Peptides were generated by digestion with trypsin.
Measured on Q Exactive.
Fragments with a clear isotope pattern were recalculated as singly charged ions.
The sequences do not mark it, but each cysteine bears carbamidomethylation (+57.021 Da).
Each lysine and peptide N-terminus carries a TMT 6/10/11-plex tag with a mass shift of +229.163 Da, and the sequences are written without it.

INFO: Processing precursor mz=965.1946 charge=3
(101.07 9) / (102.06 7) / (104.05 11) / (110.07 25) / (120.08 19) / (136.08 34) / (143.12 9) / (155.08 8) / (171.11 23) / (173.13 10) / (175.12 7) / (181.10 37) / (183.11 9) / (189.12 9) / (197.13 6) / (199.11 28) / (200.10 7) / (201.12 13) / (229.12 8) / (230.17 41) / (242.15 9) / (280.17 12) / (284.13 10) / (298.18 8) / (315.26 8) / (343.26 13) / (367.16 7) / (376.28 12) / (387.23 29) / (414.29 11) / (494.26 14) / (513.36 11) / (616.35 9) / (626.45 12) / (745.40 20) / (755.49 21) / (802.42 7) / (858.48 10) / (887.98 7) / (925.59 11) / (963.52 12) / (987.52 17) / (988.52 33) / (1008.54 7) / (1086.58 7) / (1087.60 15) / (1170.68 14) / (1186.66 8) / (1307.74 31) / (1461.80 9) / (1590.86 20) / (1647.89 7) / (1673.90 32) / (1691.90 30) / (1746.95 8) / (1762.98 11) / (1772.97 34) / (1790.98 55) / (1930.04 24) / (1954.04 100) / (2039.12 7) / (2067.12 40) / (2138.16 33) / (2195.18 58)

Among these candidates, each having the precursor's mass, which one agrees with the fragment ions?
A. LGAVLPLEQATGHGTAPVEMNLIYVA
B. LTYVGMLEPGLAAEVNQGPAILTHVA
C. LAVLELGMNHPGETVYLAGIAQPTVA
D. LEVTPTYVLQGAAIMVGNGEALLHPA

Option C: LAVLELGMNHPGETVYLAGIAQPTVA.

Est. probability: 0.99
Peak identities: 101.07 (Imm-Q); 102.06 (Imm-E); 104.05 (Imm-M); 110.07 (Imm-H); 136.08 (Imm-Y); 155.08 (internal PG); 171.11 (y2-H2O); 173.13 (internal TV-CO); 181.10 (internal PT-H2O); 183.11 (internal TV-H2O); 189.12 (y2); 199.11 (internal PT); 200.10 (internal AQ); 201.12 (internal TV); 230.17 (cleaved tag); 242.15 (internal LAG); 280.17 (internal PTV-H2O); 284.13 (internal PGE); 298.18 (internal PTV); 315.26 (a1); 343.26 (b1); 387.23 (y4); 414.29 (b2); 513.36 (b3); 626.45 (b4); 755.49 (b5); 925.59 (b7); 1086.58 (y11-NH3); 1170.68 (b9); 1307.74 (b10); 1461.80 (b12); 1590.86 (b13); 1673.90 (b14-H2O); 1691.90 (b14); 1762.98 (a15); 1772.97 (b15-H2O); 1790.98 (b15); 1954.04 (b16); 2039.12 (a17); 2067.12 (b17); 2138.16 (b18); 2195.18 (b19)